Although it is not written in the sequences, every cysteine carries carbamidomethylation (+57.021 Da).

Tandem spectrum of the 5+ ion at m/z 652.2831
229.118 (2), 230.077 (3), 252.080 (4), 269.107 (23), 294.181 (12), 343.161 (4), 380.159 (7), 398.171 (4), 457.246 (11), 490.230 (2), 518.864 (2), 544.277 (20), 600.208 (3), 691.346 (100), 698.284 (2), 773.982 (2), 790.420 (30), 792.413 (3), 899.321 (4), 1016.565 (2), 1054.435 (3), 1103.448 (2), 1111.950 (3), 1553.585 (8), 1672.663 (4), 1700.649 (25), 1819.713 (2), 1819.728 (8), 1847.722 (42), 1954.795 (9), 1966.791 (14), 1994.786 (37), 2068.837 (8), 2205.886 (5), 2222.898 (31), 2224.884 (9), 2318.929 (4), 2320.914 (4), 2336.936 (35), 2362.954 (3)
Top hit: MHSEDSPDHHDHQFFFLDNMVFSYFK
Reliability: almost certain
Modified residues: none | Explained intensity: 90% | Cleavages seen: 15 of 25 | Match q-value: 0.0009 | Organism: Danio rerio | Order not fixed by the main ion series: M1-H2, S3-D5, S6-D8, H9-Q13, F25-K26
Annotated peaks:
internal LD: 229.12
internal DN: 230.08
b2+: 269.11
y2+: 294.18
internal LDN: 343.16
internal FSY-H2O: 380.16
internal FSY: 398.17
y3+: 457.25
internal FLDN: 490.23
y4+: 544.28
b5+: 600.21
y5+: 691.35
y6+: 790.42
b8+: 899.32
b17++: 1054.44
b18-NH3++: 1103.45
b18++: 1111.95
b13+: 1553.59
a14+: 1672.66
b14+: 1700.65
a15+: 1819.73
b15+: 1847.72
a16+: 1966.79
b16+: 1994.79
b18-NH3+: 2205.89
b18+: 2222.90
b19-H2O+: 2318.93
b19+: 2336.94

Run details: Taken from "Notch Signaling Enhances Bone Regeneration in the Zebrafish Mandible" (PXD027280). Source organism: Danio rerio. Sample conditions: material: regenerating mandible tissue. Digested with trypsin. Which instrument? Q Exactive HF. Note that fragments of known charge are reported as if singly charged.